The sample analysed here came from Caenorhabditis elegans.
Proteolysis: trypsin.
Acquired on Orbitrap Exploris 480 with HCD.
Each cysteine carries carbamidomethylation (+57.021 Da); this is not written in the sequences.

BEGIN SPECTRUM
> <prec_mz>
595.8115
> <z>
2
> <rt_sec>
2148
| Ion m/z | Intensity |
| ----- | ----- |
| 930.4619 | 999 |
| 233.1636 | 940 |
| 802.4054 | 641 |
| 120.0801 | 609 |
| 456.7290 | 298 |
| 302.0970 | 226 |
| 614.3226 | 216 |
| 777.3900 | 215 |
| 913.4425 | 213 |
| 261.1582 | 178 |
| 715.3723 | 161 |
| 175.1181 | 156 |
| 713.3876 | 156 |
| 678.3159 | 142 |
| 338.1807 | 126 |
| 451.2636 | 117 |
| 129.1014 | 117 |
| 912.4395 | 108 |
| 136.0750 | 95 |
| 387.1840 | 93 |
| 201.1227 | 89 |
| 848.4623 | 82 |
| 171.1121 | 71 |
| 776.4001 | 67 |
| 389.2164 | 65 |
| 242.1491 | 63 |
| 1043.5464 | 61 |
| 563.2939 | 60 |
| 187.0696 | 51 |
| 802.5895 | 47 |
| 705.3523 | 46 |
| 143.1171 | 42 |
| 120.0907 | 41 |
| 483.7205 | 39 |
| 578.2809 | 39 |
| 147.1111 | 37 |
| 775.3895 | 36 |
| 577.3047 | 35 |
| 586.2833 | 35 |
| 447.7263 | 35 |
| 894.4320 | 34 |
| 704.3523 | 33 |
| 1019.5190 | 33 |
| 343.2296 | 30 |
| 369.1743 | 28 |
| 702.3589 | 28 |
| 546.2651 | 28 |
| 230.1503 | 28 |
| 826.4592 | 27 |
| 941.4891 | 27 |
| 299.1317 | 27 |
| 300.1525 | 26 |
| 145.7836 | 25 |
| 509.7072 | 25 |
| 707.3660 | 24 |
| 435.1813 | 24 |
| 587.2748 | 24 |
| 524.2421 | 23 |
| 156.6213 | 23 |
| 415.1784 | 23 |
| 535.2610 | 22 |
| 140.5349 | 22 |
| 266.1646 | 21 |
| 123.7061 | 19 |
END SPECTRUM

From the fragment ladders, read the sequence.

Neutral mass 1189.608 Da (precursor m/z 595.8115, 2+).

With water plus a proton (19.018) as the starting point, the y ladder from the C-terminus reads:
y1 175.1181: +156.1003 = R
y2 338.1807: +163.0626 = Y
y3 451.2636: +113.0829 = L/I
y4 614.3226: +163.0590 = Y
y5 715.3723: +101.0497 = T
y6 802.4054: +87.0331 = S
y7 930.4619: +128.0565 = Q
y8 1043.5464: +113.0845 = L/I
From the last y ion to the intact peptide (MH+): 147.07 = F

b ladder as read from the N-terminus, with a proton (1.007) as the base:
b2 261.1582: +260.1509 = a gap that could be F + L/I
b3 389.2164: +128.0582 = Q

Answer: the peptide is FIQSTYIYR, with calculated mass 1189.613 Da. The steps do not tell L from I, so the letters chosen there are not shown by the ladders.

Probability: 99%
Peak assignments: immonium F = 120.0801, immonium Y = 136.0750, y_1 = 175.1181, a_2 = 233.1636, IQ internal = 242.1491, b_2 = 261.1582, y_2 = 338.1807, b_3 = 389.2164, y_3 = 451.2636, y_7-H2O++ = 456.7290, y_4 = 614.3226, y_5 = 715.3723, y_6 = 802.4054, y_7-NH3 = 913.4425, y_7 = 930.4619, y_8 = 1043.5464